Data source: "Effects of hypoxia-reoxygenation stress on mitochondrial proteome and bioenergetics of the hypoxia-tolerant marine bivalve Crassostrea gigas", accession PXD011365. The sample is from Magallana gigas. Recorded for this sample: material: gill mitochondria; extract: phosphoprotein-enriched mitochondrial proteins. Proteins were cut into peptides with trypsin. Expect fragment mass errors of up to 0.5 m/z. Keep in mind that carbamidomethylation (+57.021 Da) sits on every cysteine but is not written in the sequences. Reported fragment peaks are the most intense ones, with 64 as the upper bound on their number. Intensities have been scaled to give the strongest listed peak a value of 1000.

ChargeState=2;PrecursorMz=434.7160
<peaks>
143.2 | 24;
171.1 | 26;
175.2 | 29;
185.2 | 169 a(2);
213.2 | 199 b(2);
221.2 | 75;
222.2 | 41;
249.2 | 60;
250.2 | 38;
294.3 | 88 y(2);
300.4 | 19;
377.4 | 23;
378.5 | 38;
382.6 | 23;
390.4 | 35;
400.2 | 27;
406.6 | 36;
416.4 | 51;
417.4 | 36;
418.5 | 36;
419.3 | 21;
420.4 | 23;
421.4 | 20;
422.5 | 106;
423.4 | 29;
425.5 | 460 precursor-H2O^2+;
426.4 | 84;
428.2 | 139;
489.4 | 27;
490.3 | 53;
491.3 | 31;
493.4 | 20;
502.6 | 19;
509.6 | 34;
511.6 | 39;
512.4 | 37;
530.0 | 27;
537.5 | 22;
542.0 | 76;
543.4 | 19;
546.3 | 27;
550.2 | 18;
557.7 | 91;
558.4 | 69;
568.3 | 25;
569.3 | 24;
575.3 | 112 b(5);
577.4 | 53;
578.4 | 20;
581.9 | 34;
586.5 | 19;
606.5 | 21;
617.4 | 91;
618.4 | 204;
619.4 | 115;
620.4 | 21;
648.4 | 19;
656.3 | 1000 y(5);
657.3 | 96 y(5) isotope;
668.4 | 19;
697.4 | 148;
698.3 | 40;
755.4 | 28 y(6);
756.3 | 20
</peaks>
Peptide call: LVSCDFK
ID confidence: moderate, 80%
Could also be: none